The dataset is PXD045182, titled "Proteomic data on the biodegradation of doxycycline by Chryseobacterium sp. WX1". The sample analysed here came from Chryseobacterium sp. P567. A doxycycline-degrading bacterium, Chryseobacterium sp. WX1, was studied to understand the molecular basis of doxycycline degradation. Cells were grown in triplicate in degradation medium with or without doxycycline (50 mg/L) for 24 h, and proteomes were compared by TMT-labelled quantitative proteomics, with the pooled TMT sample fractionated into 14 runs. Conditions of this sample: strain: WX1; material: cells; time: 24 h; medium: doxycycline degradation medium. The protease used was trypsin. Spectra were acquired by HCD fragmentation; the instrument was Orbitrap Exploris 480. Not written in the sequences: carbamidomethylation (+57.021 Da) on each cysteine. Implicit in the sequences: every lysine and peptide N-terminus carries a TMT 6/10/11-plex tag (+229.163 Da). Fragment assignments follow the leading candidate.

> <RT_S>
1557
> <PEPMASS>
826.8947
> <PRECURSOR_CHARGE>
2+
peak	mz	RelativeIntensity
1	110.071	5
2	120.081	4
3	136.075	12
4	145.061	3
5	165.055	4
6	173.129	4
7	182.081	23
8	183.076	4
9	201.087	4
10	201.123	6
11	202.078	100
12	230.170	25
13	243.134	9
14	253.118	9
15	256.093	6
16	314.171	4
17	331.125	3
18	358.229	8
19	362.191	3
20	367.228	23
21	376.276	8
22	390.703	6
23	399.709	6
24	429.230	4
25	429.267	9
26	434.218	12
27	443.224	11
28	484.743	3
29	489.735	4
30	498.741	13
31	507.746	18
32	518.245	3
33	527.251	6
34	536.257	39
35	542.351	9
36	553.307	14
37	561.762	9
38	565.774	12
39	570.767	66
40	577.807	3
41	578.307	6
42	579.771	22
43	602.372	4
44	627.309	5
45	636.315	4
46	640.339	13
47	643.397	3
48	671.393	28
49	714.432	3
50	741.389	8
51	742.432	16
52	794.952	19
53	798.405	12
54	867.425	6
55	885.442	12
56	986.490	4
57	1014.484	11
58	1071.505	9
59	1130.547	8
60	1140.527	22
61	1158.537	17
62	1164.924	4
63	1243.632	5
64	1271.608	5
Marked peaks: 110.07 (immonium H), 136.08 (immonium Y), 145.06 (int GS), 173.13 (int SL-CO), 182.08 (y1), 183.08 (int EA-H2O), 201.09 (int EA), 201.12 (int SL), 230.17 (whole tag), 243.13 (int LE), 253.12 (y2), 314.17 (int LEA), 331.13 (int GSEG), 367.23 (b1), 434.22 (b6-H2O++), 443.22 (b6++), 498.74 (b7-H2O++), 507.75 (b7++), 527.25 (b8-H2O++), 536.26 (b8++), 553.31 (b2), 570.77 (b9-H2O++), 579.77 (b9++), 627.31 (b10-H2O++), 636.32 (b10++), 640.34 (b3), 741.39 (b4), 798.41 (b5), 867.43 (b6-H2O), 885.44 (b6), 986.49 (a7), 1014.48 (b7), 1071.51 (b8), 1130.55 (a9), 1140.53 (b9-H2O), 1158.54 (b9)
Shortlist:
#1 HWSTGSEGSLEAY 0.99
Mods: only the fixed ones
Calculated monoisotopic mass: 1651.7681 Da
Explained intensity: 62%
Backbone bonds with an ion: 12 of 12
Precursor neutral mass: 1651.775 Da
Peptide ends: one end was not made by the enzyme
Order not fixed by the main ion series: none